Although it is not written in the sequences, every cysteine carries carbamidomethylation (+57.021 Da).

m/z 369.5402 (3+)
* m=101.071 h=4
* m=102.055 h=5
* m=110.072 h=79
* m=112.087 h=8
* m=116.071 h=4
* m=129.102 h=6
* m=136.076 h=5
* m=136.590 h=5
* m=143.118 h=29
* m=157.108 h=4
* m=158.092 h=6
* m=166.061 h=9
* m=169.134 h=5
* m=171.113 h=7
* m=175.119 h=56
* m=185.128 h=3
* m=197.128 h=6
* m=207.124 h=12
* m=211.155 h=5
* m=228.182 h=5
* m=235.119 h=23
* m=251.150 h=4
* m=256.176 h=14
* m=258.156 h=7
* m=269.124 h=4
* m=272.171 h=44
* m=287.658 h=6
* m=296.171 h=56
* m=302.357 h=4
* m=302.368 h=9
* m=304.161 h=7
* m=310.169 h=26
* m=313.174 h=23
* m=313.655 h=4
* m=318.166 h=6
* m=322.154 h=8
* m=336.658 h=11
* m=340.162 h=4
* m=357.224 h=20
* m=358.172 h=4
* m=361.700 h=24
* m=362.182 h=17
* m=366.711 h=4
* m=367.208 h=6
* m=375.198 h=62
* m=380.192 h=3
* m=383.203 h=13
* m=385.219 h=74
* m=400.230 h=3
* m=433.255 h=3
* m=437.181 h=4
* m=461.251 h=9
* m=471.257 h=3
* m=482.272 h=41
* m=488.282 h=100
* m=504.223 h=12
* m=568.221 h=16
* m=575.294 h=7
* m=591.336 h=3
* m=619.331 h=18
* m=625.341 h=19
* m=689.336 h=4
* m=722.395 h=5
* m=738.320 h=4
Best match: RVEPHLAER - 0.99
Chemical formula: C47H79N17O14 | Mass error: -0.4 ppm | Matched intensity: 66% | Cleavages seen: 7 of 8 | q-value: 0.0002 | Neutral mass: 1105.599 Da
Identified fragments: 175.119 y1 | 304.161 y2 | 375.198 y3 | 488.282 y4 | 625.341 y5 | 313.174 y5^2+ | 722.395 y6 | 361.700 y6^2+ | 256.176 b2 | 385.219 b3 | 482.272 b4 | 619.331 b5 | 310.169 b5^2+ | 366.711 b6^2+ | 157.108 y1-18 | 158.092 y1-17 | 358.172 y3-17 | 471.257 y4-17 | 367.208 b3-18 | 228.182 a2 | 357.224 a3 | 591.336 a5 | 185.128 LA internal | 207.124 PH-28 internal | 235.119 PH internal | 251.150 HL internal | 102.055 Imm-E | 110.072 Imm-H | 112.087 Imm-R-17

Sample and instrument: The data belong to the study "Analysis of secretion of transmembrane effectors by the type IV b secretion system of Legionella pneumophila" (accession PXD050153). The sample is from Legionella pneumophila. Peptides were produced with trypsin as the protease. Which instrument and fragmentation? Q Exactive and HCD.